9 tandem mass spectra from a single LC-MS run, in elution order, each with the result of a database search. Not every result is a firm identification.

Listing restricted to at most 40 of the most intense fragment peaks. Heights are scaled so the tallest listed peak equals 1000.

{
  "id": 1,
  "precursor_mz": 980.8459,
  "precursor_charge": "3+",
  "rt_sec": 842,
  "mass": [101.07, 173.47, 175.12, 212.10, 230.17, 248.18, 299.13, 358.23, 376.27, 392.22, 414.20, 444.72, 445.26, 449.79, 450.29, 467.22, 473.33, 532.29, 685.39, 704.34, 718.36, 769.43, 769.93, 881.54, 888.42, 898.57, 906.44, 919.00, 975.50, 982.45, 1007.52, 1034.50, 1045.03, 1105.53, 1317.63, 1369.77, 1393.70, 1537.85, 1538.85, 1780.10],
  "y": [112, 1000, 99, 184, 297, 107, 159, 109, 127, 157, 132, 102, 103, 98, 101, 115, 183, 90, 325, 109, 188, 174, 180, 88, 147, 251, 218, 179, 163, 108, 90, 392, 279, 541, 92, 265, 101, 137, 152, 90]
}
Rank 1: [TMT6plex]-QSSGESTQAPNSPAPSASQ[Deamidated]PATRPK[TMT6plex]
Confidence in the match: 90%
Formula: C117[13C]8H204N34[15N]2O45; Precursor error: +5.7 ppm; Cleavages seen: 12 of 24; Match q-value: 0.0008; Protein match: Translation initiation factor 4B-like protein (CTHT_0026950, G0S6U9); Protein positions: 284-308; Organism: Chaetomium thermophilum
Peaks accounted for: [(101.07, "Q immonium"), (212.10, "int. PN"), (230.17, "tag ion"), (299.13, "int. PNS"), (358.23, "b(1)"), (376.27, "y(1)"), (445.26, "b(2)"), (449.79, "y(6)++"), (450.29, "y(6)++ isotope"), (467.22, "int. PNSPA"), (473.33, "y(2)"), (532.29, "b(3)"), (685.39, "y(11)++"), (718.36, "b(5)"), (769.43, "y(13)++"), (769.93, "y(13)++ isotope"), (881.54, "y(6)-NH3"), (888.42, "b(7)-H2O"), (898.57, "y(6)"), (906.44, "b(7)"), (1034.50, "b(8)"), (1105.53, "b(9)"), (1369.77, "y(11)"), (1537.85, "y(13)"), (1538.85, "y(13) isotope")]

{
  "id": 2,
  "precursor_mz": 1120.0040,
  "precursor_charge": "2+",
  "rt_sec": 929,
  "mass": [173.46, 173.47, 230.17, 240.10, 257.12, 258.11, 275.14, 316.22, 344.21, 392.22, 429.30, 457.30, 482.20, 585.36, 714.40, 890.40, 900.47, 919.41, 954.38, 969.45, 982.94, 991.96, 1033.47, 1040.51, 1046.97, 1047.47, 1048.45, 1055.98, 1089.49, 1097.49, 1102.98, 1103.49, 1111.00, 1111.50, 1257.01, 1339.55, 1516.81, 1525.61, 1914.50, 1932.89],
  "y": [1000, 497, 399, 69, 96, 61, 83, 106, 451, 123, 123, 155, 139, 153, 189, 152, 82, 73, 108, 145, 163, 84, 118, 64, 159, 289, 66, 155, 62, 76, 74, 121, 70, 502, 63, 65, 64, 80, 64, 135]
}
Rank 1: [TMT6plex]-NIQEGEQQESQQEGQQQ plus a sodium ion in place of a proton (+21.982 Da), site not determined
Confidence in the match: 40%
Peaks accounted for: [(230.17, "tag ion"), (257.12, "y(2)-H2O"), (258.11, "y(2)-NH3"), (275.14, "y(2)"), (316.22, "a(1)"), (344.21, "b(1)"), (429.30, "a(2)"), (457.30, "b(2)"), (585.36, "b(3)"), (714.40, "b(4)"), (900.47, "b(6)"), (954.38, "y(8)"), (1111.00, "prec-H2O++"), (1111.50, "prec-NH3++"), (1339.55, "y(11)"), (1525.61, "y(13)")]

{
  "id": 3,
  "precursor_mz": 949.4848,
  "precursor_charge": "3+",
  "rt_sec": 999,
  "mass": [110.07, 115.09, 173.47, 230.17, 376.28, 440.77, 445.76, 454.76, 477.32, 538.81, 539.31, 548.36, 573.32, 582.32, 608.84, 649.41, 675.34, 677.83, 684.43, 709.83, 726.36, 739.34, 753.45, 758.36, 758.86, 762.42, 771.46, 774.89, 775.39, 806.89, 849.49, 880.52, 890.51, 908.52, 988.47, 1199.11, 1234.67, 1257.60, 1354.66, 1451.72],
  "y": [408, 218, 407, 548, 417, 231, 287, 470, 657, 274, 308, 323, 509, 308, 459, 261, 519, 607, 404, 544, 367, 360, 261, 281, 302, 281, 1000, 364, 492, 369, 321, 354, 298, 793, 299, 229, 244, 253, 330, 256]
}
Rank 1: [TMT6plex]-ALAQASHPASAPPPPTAPTN[Deamidated]GTTSAM[Oxidation]R
Confidence in the match: 85%
Formula: C118[13C]4H197N34[15N]O41S; Precursor error: +3.3 ppm; Cleavages seen: 9 of 26; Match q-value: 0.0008; Protein match: Putative wiskott-aldrich syndrome protein (CTHT_0012580, G0S173); Protein positions: 249-275; Organism: Chaetomium thermophilum
Peaks accounted for: [(110.07, "H immonium"), (230.17, "tag ion"), (445.76, "b(7)-H2O++"), (454.76, "b(7)++"), (538.81, "b(9)++"), (539.31, "b(9)++ isotope"), (573.32, "b(10)-H2O++"), (582.32, "b(10)++"), (608.84, "b(11)-H2O++"), (675.34, "y(7)-CH4SO"), (677.83, "y(14)-CH4SO++"), (684.43, "b(5)"), (709.83, "y(14)++"), (726.36, "y(15)-CH4SO++"), (739.34, "y(7)"), (753.45, "b(6)-H2O"), (758.36, "y(15)++"), (758.86, "y(15)++ isotope"), (771.46, "b(6)"), (774.89, "y(16)-CH4SO++"), (775.39, "y(16)-CH4SO++ isotope"), (806.89, "y(16)++"), (880.52, "a(7)"), (890.51, "b(7)-H2O"), (908.52, "b(7)"), (988.47, "y(10)-CH4SO"), (1234.67, "b(11)"), (1257.60, "y(13)-CH4SO"), (1354.66, "y(14)-CH4SO"), (1451.72, "y(15)-CH4SO")]

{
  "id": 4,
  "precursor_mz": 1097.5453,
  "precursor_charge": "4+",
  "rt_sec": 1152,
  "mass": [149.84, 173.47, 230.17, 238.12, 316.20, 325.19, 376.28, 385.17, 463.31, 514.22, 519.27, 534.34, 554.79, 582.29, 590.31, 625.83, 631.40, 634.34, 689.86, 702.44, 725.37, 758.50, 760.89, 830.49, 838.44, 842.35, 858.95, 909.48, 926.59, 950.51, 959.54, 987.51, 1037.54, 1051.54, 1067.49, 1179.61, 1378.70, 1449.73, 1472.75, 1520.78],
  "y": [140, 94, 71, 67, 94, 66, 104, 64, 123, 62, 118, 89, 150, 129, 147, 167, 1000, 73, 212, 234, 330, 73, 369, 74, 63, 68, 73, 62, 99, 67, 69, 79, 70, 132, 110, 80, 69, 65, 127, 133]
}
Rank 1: [TMT6plex]-QTQNHAQAAAQAAPVQEQPASVEEEAPSAEEEQAPASK[TMT6plex] picked at isotope +1
Confidence in the match: 98%
Formula: C178[13C]8H295N51[15N]2O69; Cleavages seen: 20 of 37; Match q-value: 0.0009; Protein match: Putative high mobility group protein (CTHT_0060550, G0SF24); Protein positions: 256-293; Organism: Chaetomium thermophilum
Peaks accounted for: [(230.17, "tag ion"), (316.20, "y(4)++"), (325.19, "int. PVQ"), (376.28, "y(1)"), (385.17, "int. EAPS"), (463.31, "y(2)"), (514.22, "int. PSAEE"), (519.27, "b(7)++"), (534.34, "y(3)"), (554.79, "b(8)++"), (582.29, "int. PVQEQ"), (590.31, "b(9)++"), (625.83, "b(10)++"), (631.40, "y(4)"), (689.86, "b(11)++"), (702.44, "y(5)"), (725.37, "b(12)++"), (760.89, "b(13)++"), (830.49, "y(6)"), (838.44, "b(5)"), (858.95, "b(15)++"), (909.48, "b(6)"), (959.54, "y(7)"), (987.51, "b(17)++"), (1037.54, "b(7)"), (1051.54, "b(18)++"), (1179.61, "b(9)"), (1378.70, "b(11)"), (1449.73, "b(12)"), (1472.75, "y(12)"), (1520.78, "b(13)")]

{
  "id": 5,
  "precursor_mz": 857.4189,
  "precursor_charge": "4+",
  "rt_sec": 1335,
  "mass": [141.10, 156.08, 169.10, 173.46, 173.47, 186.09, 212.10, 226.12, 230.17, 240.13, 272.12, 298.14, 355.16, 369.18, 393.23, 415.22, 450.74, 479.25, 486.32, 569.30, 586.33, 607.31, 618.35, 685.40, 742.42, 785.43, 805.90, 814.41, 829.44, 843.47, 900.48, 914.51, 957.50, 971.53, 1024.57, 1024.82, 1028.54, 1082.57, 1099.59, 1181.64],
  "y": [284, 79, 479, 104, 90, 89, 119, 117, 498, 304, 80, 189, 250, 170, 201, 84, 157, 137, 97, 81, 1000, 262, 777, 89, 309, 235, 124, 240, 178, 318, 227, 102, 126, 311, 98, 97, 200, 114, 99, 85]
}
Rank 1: [TMT6plex]-YPQPNAGANADASAGPSPGSGTEQGATGVPSNLR picked at isotope +1
Confidence in the match: 90%
Formula: C140[13C]4H226N43[15N]O53; Cleavages seen: 14 of 33; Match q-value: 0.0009; Protein match: Zn(2)-C6 fungal-type domain-containing protein (CTHT_0031550, G0S4M6); Protein positions: 541-574; Organism: Chaetomium thermophilum
Peaks accounted for: [(186.09, "int. NA"), (212.10, "int. PN"), (226.12, "int. PQ"), (230.17, "tag ion"), (393.23, "b(1)"), (569.30, "y(5)-NH3"), (586.33, "y(5)"), (618.35, "b(3)"), (685.40, "y(6)"), (742.42, "y(7)"), (805.90, "y(17)-NH3++"), (814.41, "y(17)++"), (829.44, "b(5)"), (843.47, "y(8)"), (900.48, "b(6)"), (914.51, "y(9)"), (957.50, "b(7)"), (971.53, "y(10)"), (1028.54, "b(8)"), (1082.57, "y(11)-NH3"), (1099.59, "y(11)")]

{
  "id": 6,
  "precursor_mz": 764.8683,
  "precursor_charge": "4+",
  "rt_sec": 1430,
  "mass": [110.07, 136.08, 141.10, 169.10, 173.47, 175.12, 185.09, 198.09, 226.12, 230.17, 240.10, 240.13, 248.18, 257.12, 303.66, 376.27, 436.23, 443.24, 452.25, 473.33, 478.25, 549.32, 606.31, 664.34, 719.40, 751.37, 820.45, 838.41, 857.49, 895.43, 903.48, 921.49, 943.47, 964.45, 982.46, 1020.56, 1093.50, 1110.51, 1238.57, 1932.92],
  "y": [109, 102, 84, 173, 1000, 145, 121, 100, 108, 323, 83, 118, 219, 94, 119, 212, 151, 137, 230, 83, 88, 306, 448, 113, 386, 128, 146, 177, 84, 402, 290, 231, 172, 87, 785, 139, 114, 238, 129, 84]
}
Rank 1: [TMT6plex]-M[Oxidation]TQLTTVNN[Deamidated]QGAANQQQSGSSDLFNR
Confidence in the match: 25%
Close rivals: [TMT6plex]-M[Oxidation]TQLTTVNNQGAAN[Deamidated]QQQSGSSDLFNR (confidence 20%); [TMT6plex]-M[Oxidation]TQLTTVN[Deamidated]NQGAANQQQSGSSDLFNR (confidence 15%); [TMT6plex]-M[Oxidation]TQLTTVNNQGAANQQQSGSSDLFNR picked at isotope +1 (confidence 10%)
Peaks accounted for for the leading candidate: [(175.12, "y(1)"), (230.17, "tag ion"), (257.12, "int. QQ"), (436.23, "y(3)"), (478.25, "b(2)"), (549.32, "y(4)"), (606.31, "b(3)"), (664.34, "y(5)"), (719.40, "b(4)"), (751.37, "y(6)"), (820.45, "b(5)"), (838.41, "y(7)"), (857.49, "b(6)-CH4SO"), (895.43, "y(8)"), (903.48, "b(6)-H2O"), (921.49, "b(6)"), (964.45, "y(9)-H2O"), (982.46, "y(9)"), (1020.56, "b(7)"), (1093.50, "y(10)-NH3"), (1110.51, "y(10)"), (1238.57, "y(11)")]

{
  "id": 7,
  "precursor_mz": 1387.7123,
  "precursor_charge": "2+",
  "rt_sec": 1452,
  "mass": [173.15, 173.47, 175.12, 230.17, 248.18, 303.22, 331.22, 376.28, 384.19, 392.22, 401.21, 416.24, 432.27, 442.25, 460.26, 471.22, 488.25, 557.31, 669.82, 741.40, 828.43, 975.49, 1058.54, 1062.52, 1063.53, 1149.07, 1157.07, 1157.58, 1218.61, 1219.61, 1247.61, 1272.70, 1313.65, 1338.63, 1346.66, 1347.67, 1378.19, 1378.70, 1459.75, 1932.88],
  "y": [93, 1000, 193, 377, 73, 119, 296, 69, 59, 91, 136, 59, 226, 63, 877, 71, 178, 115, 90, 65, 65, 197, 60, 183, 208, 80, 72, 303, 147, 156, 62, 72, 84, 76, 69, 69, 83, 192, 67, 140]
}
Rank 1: [TMT6plex]-TEPPSSTQQQLQGVSPNYISPER picked at isotope +2
Confidence in the match: 99%
Formula: C116[13C]4H191N32[15N]O42; Cleavages seen: 12 of 22; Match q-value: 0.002; Protein match: non-specific serine/threonine protein kinase (CTHT_0023350, G0S4S4); Protein positions: 311-333; Organism: Chaetomium thermophilum
Peaks accounted for: [(175.12, "y(1)"), (230.17, "tag ion"), (303.22, "a(1)"), (331.22, "b(1)"), (384.19, "y(3)-NH3"), (401.21, "y(3)"), (432.27, "a(2)"), (442.25, "b(2)-H2O"), (460.26, "b(2)"), (471.22, "y(4)-NH3"), (488.25, "y(4)"), (557.31, "b(3)"), (741.40, "b(5)"), (828.43, "b(6)"), (975.49, "y(8)"), (1062.52, "y(9)"), (1063.53, "y(9) isotope"), (1157.07, "y(21)++"), (1157.58, "y(21)++ isotope"), (1218.61, "y(11)"), (1219.61, "y(11) isotope"), (1313.65, "b(10)"), (1378.19, "prec-NH3++"), (1378.70, "prec-NH3++ isotope"), (1459.75, "y(13)")]

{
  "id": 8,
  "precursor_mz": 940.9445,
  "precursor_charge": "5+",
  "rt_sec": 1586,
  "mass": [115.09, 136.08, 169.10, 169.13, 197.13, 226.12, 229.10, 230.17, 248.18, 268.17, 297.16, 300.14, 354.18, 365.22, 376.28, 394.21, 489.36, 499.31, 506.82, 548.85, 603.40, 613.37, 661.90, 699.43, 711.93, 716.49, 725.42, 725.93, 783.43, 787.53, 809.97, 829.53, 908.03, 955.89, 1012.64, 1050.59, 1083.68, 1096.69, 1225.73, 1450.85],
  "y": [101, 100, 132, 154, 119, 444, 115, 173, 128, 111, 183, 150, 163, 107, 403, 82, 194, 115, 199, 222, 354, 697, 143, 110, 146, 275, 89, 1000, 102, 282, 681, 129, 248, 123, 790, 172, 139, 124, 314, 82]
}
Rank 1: [TMT6plex]-NK[TMT6plex]QPAVEPQPAPVPVAPAVHHQIPQQPMAVAPQALNLK[TMT6plex] picked at isotope +2
Confidence in the match: 85%
Formula: C205[13C]12H352N55[15N]3O55S; Cleavages seen: 15 of 37; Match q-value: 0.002; Protein match: Putative high mobility group protein (CTHT_0060550, G0SF24); Protein positions: 7-44; Organism: Chaetomium thermophilum
Peaks accounted for: [(169.10, "int. PA"), (169.13, "int. PV-CO"), (197.13, "int. PV"), (226.12, "int. QP"), (229.10, "int. PM"), (230.17, "tag ion"), (268.17, "int. PAV"), (297.16, "int. QPA"), (300.14, "int. PMA"), (354.18, "int. PQQ"), (365.22, "int. PAPV"), (376.28, "y(1)"), (394.21, "int. PQPA"), (489.36, "y(2)"), (499.31, "b(5)++"), (506.82, "y(7)++"), (548.85, "b(6)++"), (603.40, "y(3)"), (613.37, "b(7)++"), (661.90, "b(8)++"), (716.49, "y(4)"), (725.93, "b(9)++"), (787.53, "y(5)"), (809.97, "b(11)++"), (829.53, "b(3)"), (908.03, "b(13)++"), (1012.64, "y(7)"), (1083.68, "y(8)"), (1096.69, "b(6)"), (1225.73, "b(7)"), (1450.85, "b(9)")]

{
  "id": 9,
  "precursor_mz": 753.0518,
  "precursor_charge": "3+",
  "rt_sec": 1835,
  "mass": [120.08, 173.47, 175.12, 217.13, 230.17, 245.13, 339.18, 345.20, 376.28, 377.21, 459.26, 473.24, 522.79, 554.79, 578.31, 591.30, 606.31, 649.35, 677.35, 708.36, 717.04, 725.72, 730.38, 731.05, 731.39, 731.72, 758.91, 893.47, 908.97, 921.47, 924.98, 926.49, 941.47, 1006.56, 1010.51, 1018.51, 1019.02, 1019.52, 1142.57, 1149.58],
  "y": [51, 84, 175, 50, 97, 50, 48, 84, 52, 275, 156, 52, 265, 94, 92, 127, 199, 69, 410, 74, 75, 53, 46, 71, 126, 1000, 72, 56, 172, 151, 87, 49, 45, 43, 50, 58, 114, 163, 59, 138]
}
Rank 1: [TMT6plex]-DNFAPFIDTM[Oxidation]LRPN[Deamidated]TTR picked at isotope +2
Confidence in the match: 75%
Close rivals: [TMT6plex]-DNFAPFIDTM[Oxidation]LRPNTTR picked at isotope +3 (confidence 5%)
Peaks accounted for for the leading candidate: [(120.08, "F immonium"), (175.12, "y(1)"), (230.17, "tag ion"), (345.20, "b(1)"), (377.21, "y(3)"), (473.24, "int. PFID"), (578.31, "a(3)"), (606.31, "b(3)"), (649.35, "a(4)"), (677.35, "b(4)"), (731.05, "prec-CH4SO+++"), (731.39, "prec-CH4SO+++ isotope"), (731.72, "prec-CH4SO+++ 2nd isotope"), (893.47, "a(6)"), (921.47, "b(6)"), (1149.58, "b(8)")]

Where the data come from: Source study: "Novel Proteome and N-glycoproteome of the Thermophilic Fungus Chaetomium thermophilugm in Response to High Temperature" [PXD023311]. The material is from Thermochaetoides thermophila. Experimental condition: strain: CGMCC 3.17990; material: mycelium; medium: CCM medium; time: 3 days growth; temperature: 30, 50 and 55 °C mixed in one TMT set; fraction: 1. The peptides result from digestion with trypsin. Instrument: Q Exactive Plus; fragmentation: HCD.